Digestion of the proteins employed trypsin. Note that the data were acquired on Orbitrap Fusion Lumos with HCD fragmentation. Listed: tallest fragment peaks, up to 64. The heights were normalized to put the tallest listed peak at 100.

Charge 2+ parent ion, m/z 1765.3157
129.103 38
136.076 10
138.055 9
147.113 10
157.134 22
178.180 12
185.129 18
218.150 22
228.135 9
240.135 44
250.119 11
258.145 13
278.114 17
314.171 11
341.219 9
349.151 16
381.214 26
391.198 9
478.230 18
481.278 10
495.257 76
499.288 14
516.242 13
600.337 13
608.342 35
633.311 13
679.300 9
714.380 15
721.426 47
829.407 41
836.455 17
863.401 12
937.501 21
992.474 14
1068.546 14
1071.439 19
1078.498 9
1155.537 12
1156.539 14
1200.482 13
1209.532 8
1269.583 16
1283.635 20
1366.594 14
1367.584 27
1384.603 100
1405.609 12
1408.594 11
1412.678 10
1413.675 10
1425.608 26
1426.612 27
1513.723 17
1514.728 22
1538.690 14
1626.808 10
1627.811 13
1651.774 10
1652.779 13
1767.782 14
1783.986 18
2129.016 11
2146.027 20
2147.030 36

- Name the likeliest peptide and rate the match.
  AIEKGTNDYYNDPNGNHLTESQMTDLINYAK - 0.99

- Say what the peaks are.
  129.103 y1-H2O; 136.076 Imm-Y; 147.113 y1; 157.134 a2; 185.129 b2; 218.150 y2; 228.135 int. IN; 240.135 int. EK-H2O; 250.119 int. YN-CO; 258.145 int. EK; 278.114 int. YN; 314.171 b3; 341.219 int. LIN; 349.151 int. NYA; 381.214 y3; 391.198 int. INY; 478.230 y4-NH3; 481.278 b5-H2O; 495.257 y4; 499.288 b5; 600.337 b6; 608.342 y5; 633.311 int. PNGNHL; 714.380 b7; 721.426 y6; 829.407 b8; 836.455 y7; 937.501 y8; 992.474 b9; 1068.546 y9; 1155.537 b10; 1156.539 b10 iso1; 1269.583 b11; 1283.635 y11; 1366.594 b12-H2O; 1367.584 b12-NH3; 1384.603 b12; 1412.678 y12; 1413.675 y12 iso1; 1513.723 y13; 1514.728 y13 iso1; 1626.808 y14; 1627.811 y14 iso1; 2129.016 y19-NH3; 2146.027 y19; 2147.030 y19 iso1

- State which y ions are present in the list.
  y1, y2, y3, y4, y5, y6, y7, y8, y9, y11, y12, y13, y14 and y19.

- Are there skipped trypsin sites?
  Missed after K4; count 1.

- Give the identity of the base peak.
  The annotation at m/z 1384.603 is b12, which stands for the first 12 residues (AIEKGTNDYYND), charge 1+.

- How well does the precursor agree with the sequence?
  The theoretical m/z is 1765.3124, which gives an error of +1.8 ppm.